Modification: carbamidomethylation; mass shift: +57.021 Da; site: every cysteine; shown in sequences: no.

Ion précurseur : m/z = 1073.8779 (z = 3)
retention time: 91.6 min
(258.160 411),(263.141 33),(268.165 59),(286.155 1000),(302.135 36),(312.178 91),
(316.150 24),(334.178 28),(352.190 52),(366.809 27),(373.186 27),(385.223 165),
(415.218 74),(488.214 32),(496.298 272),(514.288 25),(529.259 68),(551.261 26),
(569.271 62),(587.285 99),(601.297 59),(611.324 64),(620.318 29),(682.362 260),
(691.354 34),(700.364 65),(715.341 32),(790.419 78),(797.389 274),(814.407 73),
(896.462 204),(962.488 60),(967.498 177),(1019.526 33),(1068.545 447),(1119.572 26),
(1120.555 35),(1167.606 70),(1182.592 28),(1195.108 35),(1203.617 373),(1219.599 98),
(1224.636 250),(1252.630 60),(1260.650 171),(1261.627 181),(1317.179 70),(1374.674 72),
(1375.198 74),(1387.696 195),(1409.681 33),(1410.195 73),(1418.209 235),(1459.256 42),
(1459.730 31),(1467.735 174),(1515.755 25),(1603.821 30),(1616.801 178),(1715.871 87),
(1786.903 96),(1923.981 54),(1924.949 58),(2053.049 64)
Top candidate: VWVSDINPASVQHAVTQYGVTAVDADALHR
Confidence in the match: confident, 99%
Theoretical neutral mass: 3218.6109 Da
Precursor error: +0.3 ppm
Intensity explained: 83%
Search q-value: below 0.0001
Taxon: Myxococcus xanthus
Measured neutral mass: 3218.612 Da
Order not fixed by the main ion series: V1-W2, P8-A9, S10-Q12, A27-L28, H29-R30
Fragment annotation:
(258.160 411) "a2+",(263.141 33) "none",(268.165 59) "none",(286.155 1000) "b2+",(302.135 36) "VSD internal",(312.178 91) "y2+",
(316.150 24) "SDI internal",(334.178 28) "none",(352.190 52) "none",(366.809 27) "none",(373.186 27) "WVS internal",(385.223 165) "b3+",
(415.218 74) "VSDI internal",(488.214 32) "WVSD internal",(496.298 272) "y4+",(514.288 25) "none",(529.259 68) "none",(551.261 26) "none",
(569.271 62) "b5-H2O+",(587.285 99) "b5+",(601.297 59) "none",(611.324 64) "y5+",(620.318 29) "PASVQH internal",(682.362 260) "y6+",
(691.354 34) "none",(700.364 65) "b6+",(715.341 32) "none",(790.419 78) "none",(797.389 274) "y7+",(814.407 73) "b7+",
(896.462 204) "y8+",(962.488 60) "y18++",(967.498 177) "y9+",(1019.526 33) "none",(1068.545 447) "y10+",(1119.572 26) "y21++",
(1120.555 35) "none",(1167.606 70) "y11+",(1182.592 28) "none",(1195.108 35) "y23-NH3++",(1203.617 373) "y23++",(1219.599 98) "none",
(1224.636 250) "y12+",(1252.630 60) "none",(1260.650 171) "y24++",(1261.627 181) "none",(1317.179 70) "y25++",(1374.674 72) "y26++",
(1375.198 74) "none",(1387.696 195) "y13+",(1409.681 33) "y27-NH3++",(1410.195 73) "y27-NH3++ iso1",(1418.209 235) "y27++",(1459.256 42) "none",
(1459.730 31) "none",(1467.735 174) "y28++",(1515.755 25) "y14+",(1603.821 30) "b15+",(1616.801 178) "y15+",(1715.871 87) "y16+",
(1786.903 96) "y17+",(1923.981 54) "y18+",(1924.949 58) "none",(2053.049 64) "none"

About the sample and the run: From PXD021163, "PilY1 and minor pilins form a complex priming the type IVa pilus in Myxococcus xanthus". Sampled organism(s): Myxococcus xanthus DK 1622. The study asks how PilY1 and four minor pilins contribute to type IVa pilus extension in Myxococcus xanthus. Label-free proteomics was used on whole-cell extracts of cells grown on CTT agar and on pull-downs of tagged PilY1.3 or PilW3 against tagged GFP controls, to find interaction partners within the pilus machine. Experimental condition: strain: DK1622 derivative. The peptides come from proteins digested with trypsin. Mass spectrometer: Q Exactive.